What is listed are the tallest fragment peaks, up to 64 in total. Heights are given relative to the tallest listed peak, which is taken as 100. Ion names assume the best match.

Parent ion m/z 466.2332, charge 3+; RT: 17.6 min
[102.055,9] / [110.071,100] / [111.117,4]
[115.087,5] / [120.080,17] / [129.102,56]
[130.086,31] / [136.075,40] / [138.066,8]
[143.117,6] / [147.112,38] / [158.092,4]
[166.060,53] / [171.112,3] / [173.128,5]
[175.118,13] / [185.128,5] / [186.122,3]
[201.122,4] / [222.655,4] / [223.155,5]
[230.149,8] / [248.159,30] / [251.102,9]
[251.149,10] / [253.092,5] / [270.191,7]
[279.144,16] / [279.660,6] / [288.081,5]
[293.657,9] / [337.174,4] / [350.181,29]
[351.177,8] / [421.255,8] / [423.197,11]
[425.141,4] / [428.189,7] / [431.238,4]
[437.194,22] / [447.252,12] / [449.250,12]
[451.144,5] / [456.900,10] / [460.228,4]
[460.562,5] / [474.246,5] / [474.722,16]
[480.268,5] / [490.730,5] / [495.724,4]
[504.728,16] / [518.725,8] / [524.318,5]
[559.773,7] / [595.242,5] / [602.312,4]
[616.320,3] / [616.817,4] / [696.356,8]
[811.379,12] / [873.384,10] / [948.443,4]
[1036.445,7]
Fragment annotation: 147.112 (y1); 248.159 (y2); 696.356 (y6); 811.379 (y7); 948.443 (y8); 474.722 (y8^2); 559.773 (y10^2); 616.320 (y11^2); 166.060 (b1); 279.144 (b2); 350.181 (b3); 449.250 (b4); 293.657 (b5^2); 873.384 (b8); 437.194 (b8^2); 1036.445 (b9); 518.725 (b9^2); 129.102 (y1-H2O); 130.086 (y1-NH3); 230.149 (y2-H2O); 431.238 (b4-H2O); 428.189 (b8-H2O^2); 138.066 (a1); 251.149 (a2); 421.255 (a4); 460.228 (p-H2O^3); 460.562 (p-NH3^3); 143.117 (internal-AV-CO); 171.112 (internal-AV); 185.128 (internal-IA); 253.092 (internal-HD); 288.081 (internal-DGD); 423.197 (internal-AVHD); 425.141 (internal-HDGD); 451.144 (internal-DGDY); 110.071 (imm H); 136.075 (imm Y); 616.817 (y11^2+i)
Leading candidate: (+27.99)-HIAVHDGDYITK
Match probability: 85%
Other possibilities: another sequence or form (15%)
Modifications: formylation on the N-terminus | Elemental formula: C62H93N17O20 | Precursor error: -0.4 ppm | Intensity explained: 78% | Taxon: Caulobacter vibrioides | Precursor neutral mass: 1395.678 Da | Order not shown by the fragments: G7-D8

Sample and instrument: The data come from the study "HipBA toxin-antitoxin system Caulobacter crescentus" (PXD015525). Sample species: Caulobacter vibrioides NA1000. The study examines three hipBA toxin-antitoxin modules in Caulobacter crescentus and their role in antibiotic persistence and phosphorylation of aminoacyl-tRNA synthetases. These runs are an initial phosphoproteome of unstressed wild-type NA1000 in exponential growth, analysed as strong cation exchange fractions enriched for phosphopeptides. The sample: strain: NA1000; material: cells; genotype: wild type; time: exponential phase; medium: PYE; extract: SCX fraction, IMAC phosphopeptide enrichment. The proteins had been digested by trypsin. Instrument used: Q Exactive. Fragmentation used: HCD.